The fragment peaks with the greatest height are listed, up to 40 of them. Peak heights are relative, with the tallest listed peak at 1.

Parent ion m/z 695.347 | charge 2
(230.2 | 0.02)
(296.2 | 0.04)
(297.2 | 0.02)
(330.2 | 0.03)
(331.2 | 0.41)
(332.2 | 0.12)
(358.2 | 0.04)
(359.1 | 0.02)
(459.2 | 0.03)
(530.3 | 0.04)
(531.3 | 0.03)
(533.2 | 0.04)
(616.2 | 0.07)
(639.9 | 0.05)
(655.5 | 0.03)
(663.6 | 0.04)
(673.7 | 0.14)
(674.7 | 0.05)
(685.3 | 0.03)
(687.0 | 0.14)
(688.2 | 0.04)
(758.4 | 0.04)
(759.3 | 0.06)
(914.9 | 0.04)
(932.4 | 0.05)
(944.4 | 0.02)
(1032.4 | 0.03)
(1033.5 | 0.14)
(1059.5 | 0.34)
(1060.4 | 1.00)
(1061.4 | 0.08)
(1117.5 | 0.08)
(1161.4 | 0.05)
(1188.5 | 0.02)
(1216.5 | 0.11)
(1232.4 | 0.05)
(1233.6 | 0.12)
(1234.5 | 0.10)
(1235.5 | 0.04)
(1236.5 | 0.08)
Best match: [TMT6plex]-QTAC[Nethylmaleimide]WDGVR
Confidence in the match: 99%
PTMs: a TMT 6/10/11-plex tag on the N-terminus and N-ethylmaleimide on C4
Elemental formula: C57[13C]4H93N16[15N]O18S
Explained intensity: 25%
Bond coverage: 6 of 8
Source protein: Thymocyte nuclear protein 1 (Thyn1, Q91YJ3)
Residues: 87-95
Explained peaks:
m/z 331.2: y3
m/z 1032.4: y8
m/z 358.2: b1
m/z 459.2: b2
m/z 530.3: b3
m/z 758.4: b4
m/z 944.4: b5
m/z 1059.5: b6
m/z 330.2: a1

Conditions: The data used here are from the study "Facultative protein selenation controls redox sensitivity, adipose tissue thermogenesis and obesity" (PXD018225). The sample was taken from Mus musculus. Enzymatic digestion was performed using trypsin. The peptide ions were fragmented by CID; the mass spectrometer was LTQ Orbitrap Velos. Fragment m/z values are accurate only to about 0.5.